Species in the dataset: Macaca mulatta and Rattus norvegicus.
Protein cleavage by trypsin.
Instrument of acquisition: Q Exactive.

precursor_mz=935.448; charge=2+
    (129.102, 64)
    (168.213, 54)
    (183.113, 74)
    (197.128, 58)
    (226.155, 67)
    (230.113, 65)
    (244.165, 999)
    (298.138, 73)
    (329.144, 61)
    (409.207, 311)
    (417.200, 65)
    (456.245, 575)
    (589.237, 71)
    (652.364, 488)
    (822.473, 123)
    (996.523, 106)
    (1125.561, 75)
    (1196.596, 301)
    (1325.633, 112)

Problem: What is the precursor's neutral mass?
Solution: Computed: 1868.881 Da. Method: (m/z − 1.00728) × 2.

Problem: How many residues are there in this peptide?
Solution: Peptide length = 18 residues.

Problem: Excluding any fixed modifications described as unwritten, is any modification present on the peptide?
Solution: Nope.

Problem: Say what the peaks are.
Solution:
y2+ +PK 244.165
y4+ +PD 456.245
y6+ +PV 652.364
y8+ +GL 822.473
y10+ +CA 996.523
y11+ +E 1125.561
y12+ +A 1196.596
y13+ +E 1325.633
b4+ 417.200
y1-H2O+ 129.102
y2-H2O+ 226.155
b2-H2O+ 183.113
b3-H2O+ 298.138
PV internal 197.128
TQ internal 230.113
QEA internal 329.144
PVPD internal 409.207

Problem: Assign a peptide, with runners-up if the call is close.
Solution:
1) VTDTQEAECAGLPVPDPK (99%)

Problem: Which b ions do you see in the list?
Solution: b4.

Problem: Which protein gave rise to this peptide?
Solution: Tetratricopeptide repeat protein 1 (TTC1, A0A1D5QJN7, Macaca mulatta), residues 20 to 37.

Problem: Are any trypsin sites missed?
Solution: Count: 0.